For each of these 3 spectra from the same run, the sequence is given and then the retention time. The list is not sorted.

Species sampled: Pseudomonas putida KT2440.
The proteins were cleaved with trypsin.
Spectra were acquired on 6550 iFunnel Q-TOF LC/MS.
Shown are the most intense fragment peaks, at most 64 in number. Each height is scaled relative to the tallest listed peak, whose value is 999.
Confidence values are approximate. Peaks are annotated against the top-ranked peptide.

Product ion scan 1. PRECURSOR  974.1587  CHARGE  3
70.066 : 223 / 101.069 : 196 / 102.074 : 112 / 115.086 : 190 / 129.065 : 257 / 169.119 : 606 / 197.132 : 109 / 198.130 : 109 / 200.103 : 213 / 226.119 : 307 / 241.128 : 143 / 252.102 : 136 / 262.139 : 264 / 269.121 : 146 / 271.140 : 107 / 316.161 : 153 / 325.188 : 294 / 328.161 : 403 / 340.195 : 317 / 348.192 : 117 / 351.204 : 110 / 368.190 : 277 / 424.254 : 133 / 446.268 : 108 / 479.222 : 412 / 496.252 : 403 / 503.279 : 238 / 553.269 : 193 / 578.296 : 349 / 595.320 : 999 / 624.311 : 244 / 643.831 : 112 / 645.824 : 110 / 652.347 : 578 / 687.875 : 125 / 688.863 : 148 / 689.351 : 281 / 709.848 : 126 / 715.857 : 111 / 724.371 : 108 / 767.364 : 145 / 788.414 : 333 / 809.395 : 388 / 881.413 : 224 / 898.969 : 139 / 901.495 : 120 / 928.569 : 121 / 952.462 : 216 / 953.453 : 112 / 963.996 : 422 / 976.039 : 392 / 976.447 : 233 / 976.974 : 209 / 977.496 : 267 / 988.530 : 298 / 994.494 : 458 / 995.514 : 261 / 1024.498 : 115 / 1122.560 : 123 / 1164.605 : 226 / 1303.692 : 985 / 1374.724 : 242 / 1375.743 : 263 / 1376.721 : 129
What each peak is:
262.139: y(2) +DK
446.268: y(4) +LA
503.279: y(5) +G
689.351: y(7) +GE
788.414: y(8) +V
901.495: y(9) +L
988.530: y(10) +S
1303.692: y(13) +PAF
652.347: y(13)(2+)
1374.724: y(14) +A
687.875: y(14)(2+)
963.996: y(20)(2+)
269.121: b(3) +GNP
368.190: b(4) +V
496.252: b(5) +Q
595.320: b(6) +V
767.364: b(8) +N(+0.98)G
881.413: b(9) +N
994.494: b(10) +L
643.831: y(13)-17(2+)
252.102: b(3)-17
479.222: b(5)-17
578.296: b(6)-17
241.128: a(3)
340.195: a(4)
129.065: int AG
200.103: int QA
226.119: int PQ
271.140: int AQA
325.188: int PVQ
328.161: int QAGA
348.192: int FSL
424.254: int PVQV
553.269: int PQAGAQ
70.066: imm(P)
101.069: imm(Q)
Top hit: GNPVQVN(+0.98)GNLPQAGAQAPAFSLVGEGLADK
Certainty: 90%
Next best: GNPVQVNGN(+0.98)LPQAGAQAPAFSLVGEGLADK [5%]
RT (min): 45.9

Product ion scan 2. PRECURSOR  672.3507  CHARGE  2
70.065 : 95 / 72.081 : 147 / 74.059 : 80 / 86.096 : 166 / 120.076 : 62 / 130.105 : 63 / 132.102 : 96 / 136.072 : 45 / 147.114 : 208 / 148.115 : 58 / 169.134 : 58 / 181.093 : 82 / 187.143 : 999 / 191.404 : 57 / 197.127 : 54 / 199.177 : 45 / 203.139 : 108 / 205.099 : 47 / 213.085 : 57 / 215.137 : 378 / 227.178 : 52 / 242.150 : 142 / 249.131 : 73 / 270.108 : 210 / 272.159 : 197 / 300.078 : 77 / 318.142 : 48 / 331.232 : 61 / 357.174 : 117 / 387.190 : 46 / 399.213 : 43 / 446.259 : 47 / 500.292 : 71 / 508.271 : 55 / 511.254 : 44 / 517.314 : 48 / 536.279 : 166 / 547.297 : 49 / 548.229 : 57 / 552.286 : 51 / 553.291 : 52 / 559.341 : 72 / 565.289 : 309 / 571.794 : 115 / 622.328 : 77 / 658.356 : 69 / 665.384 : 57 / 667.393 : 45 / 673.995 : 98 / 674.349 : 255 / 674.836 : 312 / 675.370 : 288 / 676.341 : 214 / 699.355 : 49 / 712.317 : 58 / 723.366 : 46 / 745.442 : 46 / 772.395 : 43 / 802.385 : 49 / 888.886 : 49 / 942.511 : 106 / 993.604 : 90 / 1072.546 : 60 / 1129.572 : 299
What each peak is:
147.114: y(1) +K
331.232: y(3) +AL
446.259: y(4) +D
559.341: y(5) +L
745.442: y(7) +SV
1072.546: y(10) +PDD
1129.572: y(11) +G
565.289: y(11)(2+)
215.137: b(2) +TI
272.159: b(3) +G
197.127: b(2)-18
74.059: a(1)
187.143: a(2)
213.085: int PD
270.108: int GPD
70.065: imm(P)
72.081: imm(V)
86.096: imm(L/I)
148.115: y(1) isotope
Top hit: TIGPDDSVLDALK
Certainty: 99%
RT (min): 27.5

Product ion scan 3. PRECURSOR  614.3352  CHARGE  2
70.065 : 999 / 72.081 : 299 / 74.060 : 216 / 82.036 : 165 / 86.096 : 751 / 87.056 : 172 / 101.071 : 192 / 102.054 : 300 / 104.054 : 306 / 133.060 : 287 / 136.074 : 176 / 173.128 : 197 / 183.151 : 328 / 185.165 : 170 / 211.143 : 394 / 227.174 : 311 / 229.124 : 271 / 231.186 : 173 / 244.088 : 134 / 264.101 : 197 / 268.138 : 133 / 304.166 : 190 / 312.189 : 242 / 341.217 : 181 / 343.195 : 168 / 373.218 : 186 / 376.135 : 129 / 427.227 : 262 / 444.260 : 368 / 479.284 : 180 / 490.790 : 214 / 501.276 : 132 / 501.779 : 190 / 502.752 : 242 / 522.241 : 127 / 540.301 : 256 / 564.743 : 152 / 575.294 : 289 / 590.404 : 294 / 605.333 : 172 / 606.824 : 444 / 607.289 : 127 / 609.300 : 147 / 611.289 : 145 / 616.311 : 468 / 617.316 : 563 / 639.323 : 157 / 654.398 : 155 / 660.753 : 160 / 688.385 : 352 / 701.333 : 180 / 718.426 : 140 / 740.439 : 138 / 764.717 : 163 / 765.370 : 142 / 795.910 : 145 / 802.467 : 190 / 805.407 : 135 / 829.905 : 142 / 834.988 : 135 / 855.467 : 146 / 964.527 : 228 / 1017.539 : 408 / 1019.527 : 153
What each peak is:
373.218: y(3) +PTR
444.260: y(4) +A
575.294: y(5) +M
688.385: y(6) +L
1017.539: y(9) +TDL
211.143: b(2) +PL
312.189: b(3) +T
427.227: b(4) +D
540.301: b(5) +L
855.467: b(8) +LMA
183.151: a(2)
605.333: parent-18(2+)
70.065: imm(P)
74.060: imm(T)
86.096: imm(L/I)
104.054: imm(M)
Top hit: PLTDLLMAPTR
Certainty: 99%
RT (min): 29.3